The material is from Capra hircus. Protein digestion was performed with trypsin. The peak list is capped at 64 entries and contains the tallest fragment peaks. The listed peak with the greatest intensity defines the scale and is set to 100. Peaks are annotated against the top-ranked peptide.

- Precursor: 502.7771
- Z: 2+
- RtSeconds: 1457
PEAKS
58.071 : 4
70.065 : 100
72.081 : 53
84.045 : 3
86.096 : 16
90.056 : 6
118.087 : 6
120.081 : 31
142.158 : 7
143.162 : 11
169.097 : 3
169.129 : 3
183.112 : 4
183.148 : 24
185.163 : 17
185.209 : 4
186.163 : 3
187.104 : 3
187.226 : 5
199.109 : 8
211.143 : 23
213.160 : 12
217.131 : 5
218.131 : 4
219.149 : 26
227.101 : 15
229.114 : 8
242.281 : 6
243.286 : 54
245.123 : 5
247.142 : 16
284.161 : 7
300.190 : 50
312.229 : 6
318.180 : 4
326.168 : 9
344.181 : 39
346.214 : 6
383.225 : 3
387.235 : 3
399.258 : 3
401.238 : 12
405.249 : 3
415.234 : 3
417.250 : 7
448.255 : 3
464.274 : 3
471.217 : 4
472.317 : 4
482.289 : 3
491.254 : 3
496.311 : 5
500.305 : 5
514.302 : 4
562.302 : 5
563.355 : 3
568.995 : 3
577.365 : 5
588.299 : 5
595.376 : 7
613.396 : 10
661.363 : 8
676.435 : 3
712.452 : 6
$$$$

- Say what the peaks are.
  m/z 118.087: y1
m/z 344.181: y3
m/z 491.254: y4
m/z 588.299: y5
m/z 247.142: b2
m/z 346.214: b3
m/z 417.250: b4
m/z 514.302: b5
m/z 661.363: b6
m/z 229.114: y2-H2O
m/z 326.168: y3-H2O
m/z 219.149: a2
m/z 169.097: int AP
m/z 199.109: int PE-CO
m/z 227.101: int PE
m/z 415.234: int VAPF
m/z 70.065: imm P
m/z 72.081: imm V
m/z 84.045: imm E-H2O
m/z 120.081: imm F

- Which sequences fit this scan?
  FVVAPFPEV - 99%

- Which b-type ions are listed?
  b2, b3, b4, b5 and b6.